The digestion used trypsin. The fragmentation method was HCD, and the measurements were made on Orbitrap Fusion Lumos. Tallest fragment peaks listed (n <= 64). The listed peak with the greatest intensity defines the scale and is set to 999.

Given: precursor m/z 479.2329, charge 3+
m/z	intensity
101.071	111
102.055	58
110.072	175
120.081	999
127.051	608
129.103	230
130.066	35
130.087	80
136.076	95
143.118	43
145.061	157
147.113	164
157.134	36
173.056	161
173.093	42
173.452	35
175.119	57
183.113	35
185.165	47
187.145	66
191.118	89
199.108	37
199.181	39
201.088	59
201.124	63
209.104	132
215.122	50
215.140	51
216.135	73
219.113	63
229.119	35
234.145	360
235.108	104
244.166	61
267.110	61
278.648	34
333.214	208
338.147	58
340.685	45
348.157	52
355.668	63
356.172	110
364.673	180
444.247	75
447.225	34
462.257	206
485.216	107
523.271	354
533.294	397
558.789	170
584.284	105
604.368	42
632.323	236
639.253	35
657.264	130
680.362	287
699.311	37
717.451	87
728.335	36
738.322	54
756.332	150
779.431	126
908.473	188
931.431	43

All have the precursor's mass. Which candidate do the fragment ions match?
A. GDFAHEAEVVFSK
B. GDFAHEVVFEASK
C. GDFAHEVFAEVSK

GDFAHEVFAEVSK, choice C. The b and y ion matches total 9 for A, 12 for B and 15 for C.

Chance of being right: 0.99
Fragment matches:
imm(E): 102.055
imm(H): 110.072
imm(F): 120.081
y1-H2O: 129.103
y1-NH3: 130.087
a2: 145.061
y1: 147.113
b2: 173.056
internal-AE-CO: 173.093
internal-FA-CO: 191.118
internal-AE: 201.088
internal-EV-CO: 201.124
internal-AH: 209.104
y2-H2O: 216.135
internal-FA: 219.113
internal-EV: 229.119
y2: 234.145
internal-HE: 267.110
y3: 333.214
internal-AHE: 338.147
y6++: 340.685
internal-FAE: 348.157
internal-FAH: 356.172
y4-H2O: 444.247
internal-EVFA: 447.225
y4: 462.257
internal-FAHE: 485.216
y9++: 523.271
y5: 533.294
y10++: 558.789
y11++: 632.323
b6-H2O: 639.253
b6: 657.264
y6: 680.362
a7: 728.335
b7-H2O: 738.322
b7: 756.332
y7: 779.431
y8: 908.473